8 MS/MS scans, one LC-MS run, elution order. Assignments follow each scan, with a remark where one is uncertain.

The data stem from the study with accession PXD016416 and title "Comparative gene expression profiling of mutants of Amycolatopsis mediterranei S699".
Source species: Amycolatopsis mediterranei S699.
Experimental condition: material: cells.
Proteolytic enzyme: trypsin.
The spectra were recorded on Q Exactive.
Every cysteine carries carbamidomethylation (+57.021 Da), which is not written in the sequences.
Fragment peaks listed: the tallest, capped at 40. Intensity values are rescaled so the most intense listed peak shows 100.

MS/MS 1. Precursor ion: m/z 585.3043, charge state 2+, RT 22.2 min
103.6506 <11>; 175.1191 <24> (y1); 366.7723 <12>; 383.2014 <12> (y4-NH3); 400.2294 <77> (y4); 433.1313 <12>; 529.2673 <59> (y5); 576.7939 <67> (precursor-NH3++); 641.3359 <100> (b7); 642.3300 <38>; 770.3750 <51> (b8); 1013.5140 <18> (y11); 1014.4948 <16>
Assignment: RAGVAADEPAGR
Reliability: 90%
Theoretical neutral mass: 1168.5949 Da | Precursor mass error: -0.7 ppm | Matched intensity: 82% | Cleavages seen: 4 of 11 | Observed mass: 1168.594 Da

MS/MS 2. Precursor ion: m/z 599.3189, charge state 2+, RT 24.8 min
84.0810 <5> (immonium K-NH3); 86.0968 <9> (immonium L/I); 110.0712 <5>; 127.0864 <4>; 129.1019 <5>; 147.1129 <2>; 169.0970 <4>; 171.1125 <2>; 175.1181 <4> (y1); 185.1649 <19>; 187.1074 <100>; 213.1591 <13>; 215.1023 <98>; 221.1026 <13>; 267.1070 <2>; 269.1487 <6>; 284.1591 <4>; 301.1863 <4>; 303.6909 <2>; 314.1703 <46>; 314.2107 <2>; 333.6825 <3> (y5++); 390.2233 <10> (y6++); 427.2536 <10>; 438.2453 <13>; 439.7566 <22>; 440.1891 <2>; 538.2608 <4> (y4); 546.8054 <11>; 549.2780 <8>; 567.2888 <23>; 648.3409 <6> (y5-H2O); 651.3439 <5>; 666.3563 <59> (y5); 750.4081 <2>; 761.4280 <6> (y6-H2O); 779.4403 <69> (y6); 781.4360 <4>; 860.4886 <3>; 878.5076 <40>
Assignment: M(+15.99)LGTIKEYAR
Reliability: 90%
Theoretical neutral mass: 1196.6223 Da | Precursor mass error: +0.8 ppm | Matched intensity: 27% | Cleavages seen: 4 of 9 | Observed mass: 1196.623 Da

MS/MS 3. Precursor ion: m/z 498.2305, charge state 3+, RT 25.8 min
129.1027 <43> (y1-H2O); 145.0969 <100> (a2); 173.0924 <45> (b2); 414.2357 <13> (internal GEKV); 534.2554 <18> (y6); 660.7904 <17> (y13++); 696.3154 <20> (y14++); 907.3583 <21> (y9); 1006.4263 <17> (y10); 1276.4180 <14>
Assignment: TAGEKVEDEGDGGTK
Reliability: 90%
Theoretical neutral mass: 1491.6689 Da | Precursor mass error: +0.5 ppm | Matched intensity: 95% | Cleavages seen: 5 of 14 | Observed mass: 1491.670 Da

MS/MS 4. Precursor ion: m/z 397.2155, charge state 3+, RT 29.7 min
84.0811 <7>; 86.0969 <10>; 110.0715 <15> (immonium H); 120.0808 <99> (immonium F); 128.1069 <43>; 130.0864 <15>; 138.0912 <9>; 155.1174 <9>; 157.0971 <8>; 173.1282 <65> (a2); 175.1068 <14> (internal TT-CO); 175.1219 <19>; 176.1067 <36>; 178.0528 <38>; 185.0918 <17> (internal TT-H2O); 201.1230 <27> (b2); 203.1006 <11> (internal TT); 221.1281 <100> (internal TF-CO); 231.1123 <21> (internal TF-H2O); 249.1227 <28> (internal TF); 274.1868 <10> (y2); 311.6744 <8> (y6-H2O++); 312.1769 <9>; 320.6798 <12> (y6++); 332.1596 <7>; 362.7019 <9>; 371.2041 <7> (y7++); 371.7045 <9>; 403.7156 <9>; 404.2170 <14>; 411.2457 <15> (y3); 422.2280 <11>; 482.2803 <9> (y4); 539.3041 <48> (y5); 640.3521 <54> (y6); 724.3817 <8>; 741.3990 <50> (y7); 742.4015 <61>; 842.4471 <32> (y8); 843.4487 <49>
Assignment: VTFTTTGAHVR
Reliability: 99%
Theoretical neutral mass: 1188.6251 Da | Precursor mass error: -0.4 ppm | Matched intensity: 63% | Cleavages seen: 8 of 10 | Observed mass: 1188.625 Da

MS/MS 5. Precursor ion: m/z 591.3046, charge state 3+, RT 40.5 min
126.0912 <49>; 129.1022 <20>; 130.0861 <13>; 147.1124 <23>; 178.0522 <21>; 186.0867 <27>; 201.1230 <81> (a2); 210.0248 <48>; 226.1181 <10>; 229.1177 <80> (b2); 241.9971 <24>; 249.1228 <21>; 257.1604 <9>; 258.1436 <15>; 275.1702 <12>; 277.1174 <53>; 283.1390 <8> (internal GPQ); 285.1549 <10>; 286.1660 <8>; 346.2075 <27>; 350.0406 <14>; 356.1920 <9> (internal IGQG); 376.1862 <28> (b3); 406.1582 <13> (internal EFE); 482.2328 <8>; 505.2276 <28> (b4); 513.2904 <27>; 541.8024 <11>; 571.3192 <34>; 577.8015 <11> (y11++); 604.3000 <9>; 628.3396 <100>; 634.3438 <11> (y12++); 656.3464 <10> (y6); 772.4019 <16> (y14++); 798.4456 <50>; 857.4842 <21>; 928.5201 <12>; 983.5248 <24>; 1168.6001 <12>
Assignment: VEFEIGQGQKGPQAQR
Reliability: 90%
Theoretical neutral mass: 1770.9013 Da | Precursor mass error: -5.3 ppm | Matched intensity: 29% | Cleavages seen: 5 of 15 | Observed mass: 1770.892 Da

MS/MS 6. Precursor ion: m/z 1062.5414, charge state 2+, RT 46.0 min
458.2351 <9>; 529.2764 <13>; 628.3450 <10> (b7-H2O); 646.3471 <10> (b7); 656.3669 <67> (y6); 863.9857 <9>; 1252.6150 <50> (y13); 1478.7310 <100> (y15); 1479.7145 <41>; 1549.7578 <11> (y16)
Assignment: AGVVTFAPEPGNGVGDPVDVAR
Reliability: 60%
Alternatives: something else (prob. 40%)
Observed mass: 2123.068 Da

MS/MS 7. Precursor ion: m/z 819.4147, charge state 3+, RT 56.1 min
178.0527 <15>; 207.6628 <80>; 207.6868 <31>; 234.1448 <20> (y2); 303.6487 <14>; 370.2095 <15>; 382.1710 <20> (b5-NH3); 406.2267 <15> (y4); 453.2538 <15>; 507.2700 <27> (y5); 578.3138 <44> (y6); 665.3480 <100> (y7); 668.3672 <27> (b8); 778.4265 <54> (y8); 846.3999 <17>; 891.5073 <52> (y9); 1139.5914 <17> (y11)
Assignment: QAAGAVVAYLDEETM(+15.99)LLSATTASK
Reliability: 90%
Theoretical neutral mass: 2455.2152 Da | Precursor mass error: +2.9 ppm | Matched intensity: 67% | Cleavages seen: 9 of 23 | Observed mass: 2455.222 Da

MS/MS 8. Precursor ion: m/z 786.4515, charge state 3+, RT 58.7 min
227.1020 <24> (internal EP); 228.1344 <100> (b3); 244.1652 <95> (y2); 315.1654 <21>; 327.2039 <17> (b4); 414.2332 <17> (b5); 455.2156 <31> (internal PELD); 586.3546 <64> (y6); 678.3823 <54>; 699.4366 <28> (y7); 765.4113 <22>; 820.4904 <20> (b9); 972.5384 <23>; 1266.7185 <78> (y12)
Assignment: GVAVSPPLVAAEPELDLLSAALPK
Reliability: 90%
Theoretical neutral mass: 2356.3254 Da | Precursor mass error: +3.1 ppm | Matched intensity: 80% | Cleavages seen: 8 of 23 | Observed mass: 2356.333 Da